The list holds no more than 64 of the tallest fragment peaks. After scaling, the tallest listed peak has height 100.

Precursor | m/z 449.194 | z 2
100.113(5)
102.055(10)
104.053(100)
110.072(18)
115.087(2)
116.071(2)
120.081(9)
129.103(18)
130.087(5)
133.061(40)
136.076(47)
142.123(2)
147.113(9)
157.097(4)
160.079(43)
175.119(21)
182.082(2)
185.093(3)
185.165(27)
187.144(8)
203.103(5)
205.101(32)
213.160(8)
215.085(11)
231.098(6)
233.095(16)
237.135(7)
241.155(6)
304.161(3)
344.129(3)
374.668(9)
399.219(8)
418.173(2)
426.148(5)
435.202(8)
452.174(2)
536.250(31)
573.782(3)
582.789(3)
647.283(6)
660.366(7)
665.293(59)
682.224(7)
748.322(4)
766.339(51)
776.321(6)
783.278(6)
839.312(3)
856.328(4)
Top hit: MTETMER, 99%
PTMs: none | Molecular formula: C34H60N10O14S2 | Calculated monoisotopic mass: 896.3732 Da | Intensity explained: 54% | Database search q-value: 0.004 | From protein: Unconventional myosin-Va (Myo5a, Q99104) | Location: 1052-1058 | Organism: Mus musculus | Neutral mass: 896.373 Da | Order not fixed by the main ion series: none
Fragment assignments: Imm-E 102.06, Imm-M 104.05, y1 175.12, int. TE-CO 203.10, a2 205.10, b2-H2O 215.09, int. TE 231.10, b2 233.10, y2 304.16, b3-H2O 344.13, y6-H2O^2+ 374.67, y3-NH3 418.17, y3 435.20, y4 536.25, y5-H2O 647.28, y5 665.29, y6-H2O 748.32, y6 766.34

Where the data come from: The analysed material came from Mus musculus. Recorded for this sample: material: brain. The protein sample was treated with trypsin for digestion. MS used: Q Exactive.